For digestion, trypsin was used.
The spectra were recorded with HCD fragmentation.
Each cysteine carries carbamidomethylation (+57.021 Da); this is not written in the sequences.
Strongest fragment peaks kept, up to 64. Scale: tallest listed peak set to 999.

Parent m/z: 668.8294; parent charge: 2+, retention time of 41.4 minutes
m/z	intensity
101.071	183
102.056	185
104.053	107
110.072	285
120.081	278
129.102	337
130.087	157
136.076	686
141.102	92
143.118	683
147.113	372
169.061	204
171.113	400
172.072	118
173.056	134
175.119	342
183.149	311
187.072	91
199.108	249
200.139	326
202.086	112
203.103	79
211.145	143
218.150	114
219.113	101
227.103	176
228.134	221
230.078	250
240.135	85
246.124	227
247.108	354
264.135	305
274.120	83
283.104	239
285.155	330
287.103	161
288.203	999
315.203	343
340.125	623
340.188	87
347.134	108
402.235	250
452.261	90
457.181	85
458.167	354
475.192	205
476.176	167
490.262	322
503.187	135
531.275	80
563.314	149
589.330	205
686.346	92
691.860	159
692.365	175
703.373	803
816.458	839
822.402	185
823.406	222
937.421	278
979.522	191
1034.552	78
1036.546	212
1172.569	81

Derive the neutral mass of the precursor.
Evaluating 2 × (m/z − 1.00728) gives 1335.644 Da.

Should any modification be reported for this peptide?
No modification to report.

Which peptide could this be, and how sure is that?
EGNGYINVSDLR - 0.99

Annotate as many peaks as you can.
288.203 = y2, 816.458 = y7, 703.373 = y6, 136.076 = immonium Y, 340.125 = b4-H2O, 175.119 = y1, 490.262 = y4, 283.104 = b3-H2O, 1036.546 = y9, 589.330 = y5, 169.061 = b2-H2O, 979.522 = y8, 102.056 = a1, 503.187 = b5-H2O, 686.346 = y6-NH3, 187.072 = b2

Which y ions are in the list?
y1, y2, y4, y5, y6, y7, y8 and y9.

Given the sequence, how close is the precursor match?
Computed m/z 668.8282, giving +1.8 ppm error.

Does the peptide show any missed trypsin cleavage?
Zero.